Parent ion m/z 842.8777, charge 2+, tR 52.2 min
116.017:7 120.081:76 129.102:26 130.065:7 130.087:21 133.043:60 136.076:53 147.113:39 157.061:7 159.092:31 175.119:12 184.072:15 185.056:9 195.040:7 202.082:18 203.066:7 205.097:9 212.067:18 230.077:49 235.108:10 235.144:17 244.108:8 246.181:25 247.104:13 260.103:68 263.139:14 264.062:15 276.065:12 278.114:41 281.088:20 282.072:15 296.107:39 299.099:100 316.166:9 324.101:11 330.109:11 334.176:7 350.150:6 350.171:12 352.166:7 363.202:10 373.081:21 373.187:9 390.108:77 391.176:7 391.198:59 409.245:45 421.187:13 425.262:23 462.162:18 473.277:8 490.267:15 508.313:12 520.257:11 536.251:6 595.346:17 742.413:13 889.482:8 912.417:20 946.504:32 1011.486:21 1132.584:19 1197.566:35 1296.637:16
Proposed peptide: NDC[Carbamidomethyl]YWGFFSVYVK
Reliability: 0.99
Modifications: carbamidomethylation on C3 | Calculated monoisotopic mass: 1683.7392 Da | Error: +1.0 ppm | Bond coverage: 11 of 12 | Neutral mass: 1683.741 Da | Residues the ladder does not order: N1-D2
Assignments:
| m/z | ion |
|---|---|
| 147.113 | y1 +K |
| 246.181 | y2 +V |
| 409.245 | y3 +Y |
| 508.313 | y4 +V |
| 595.346 | y5 +S |
| 742.413 | y6 +F |
| 889.482 | y7 +F |
| 946.504 | y8 +G |
| 1132.584 | y9 +W |
| 230.077 | b2 +ND |
| 390.108 | b3 +C[Carbamidomethyl] |
| 129.102 | y1-18 |
| 130.087 | y1-17 |
| 212.067 | b2-18 |
| 373.081 | b3-17 |
| 202.082 | a2 |
| 205.097 | int. GF |
| 235.108 | int. FS |
| 235.144 | int. VY-28 |
| 244.108 | int. WG |
| 263.139 | int. VY |
| 276.065 | int. DC[Carbamidomethyl] |
| 296.107 | int. C[Carbamidomethyl]Y-28 |
| 316.166 | int. FSV-18 |
| 324.101 | int. C[Carbamidomethyl]Y |
| 334.176 | int. FSV |
| 350.150 | int. YW |
| 350.171 | int. SVY |
| 352.166 | int. GFF |
| 391.176 | int. WGF |
| 120.081 | immonium F |
| 133.043 | immonium C(cam) |
| 136.076 | immonium Y |
| 159.092 | immonium W |

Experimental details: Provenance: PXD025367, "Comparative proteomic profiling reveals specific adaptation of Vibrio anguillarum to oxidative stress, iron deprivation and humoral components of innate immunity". Enzymatic digestion was performed using trypsin. Instrument: Q Exactive, HCD.